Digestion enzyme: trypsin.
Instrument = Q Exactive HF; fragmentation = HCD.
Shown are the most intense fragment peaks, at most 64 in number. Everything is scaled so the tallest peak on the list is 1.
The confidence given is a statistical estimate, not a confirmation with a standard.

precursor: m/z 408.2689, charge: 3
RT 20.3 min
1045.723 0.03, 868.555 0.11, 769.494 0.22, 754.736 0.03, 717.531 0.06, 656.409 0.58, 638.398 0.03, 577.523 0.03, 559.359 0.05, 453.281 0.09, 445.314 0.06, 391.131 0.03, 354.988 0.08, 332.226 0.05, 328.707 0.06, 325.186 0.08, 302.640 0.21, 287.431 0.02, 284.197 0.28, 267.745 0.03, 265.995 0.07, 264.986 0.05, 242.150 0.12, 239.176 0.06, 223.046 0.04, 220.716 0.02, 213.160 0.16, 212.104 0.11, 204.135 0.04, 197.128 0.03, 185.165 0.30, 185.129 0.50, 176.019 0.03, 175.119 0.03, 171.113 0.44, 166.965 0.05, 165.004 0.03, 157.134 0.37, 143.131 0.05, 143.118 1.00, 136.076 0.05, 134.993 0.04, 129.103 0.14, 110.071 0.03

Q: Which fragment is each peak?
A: 204.135 is y2 +GK, 332.226 is y3 +K, 445.314 is y4 +L, 559.359 is y5 +N, 656.409 is y6 +P, 328.707 is y6^2+, 769.494 is y7 +L, 868.555 is y8 +V, 171.113 is b2 +AV, 242.150 is b3 +A, 129.103 is y1-H2O, 143.118 is a2, 157.134 is AL-CO internal, 185.129 is AL internal, 185.165 is LV-CO internal, 212.104 is PN internal, 213.160 is LV internal, 284.197 is VAL internal, 325.186 is LPN internal, 453.281 is PNLK internal

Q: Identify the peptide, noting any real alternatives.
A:
1. AVALVLPNLKGK (99%)

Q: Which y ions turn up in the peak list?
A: y2, y3, y4, y5, y6, y7 and y8.

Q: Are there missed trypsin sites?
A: The sequence shows 1: after K10.

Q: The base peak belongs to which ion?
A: The peak at m/z 143.118 is the ion a2, which here means the first 2 residues (AV), charge 1+, minus CO.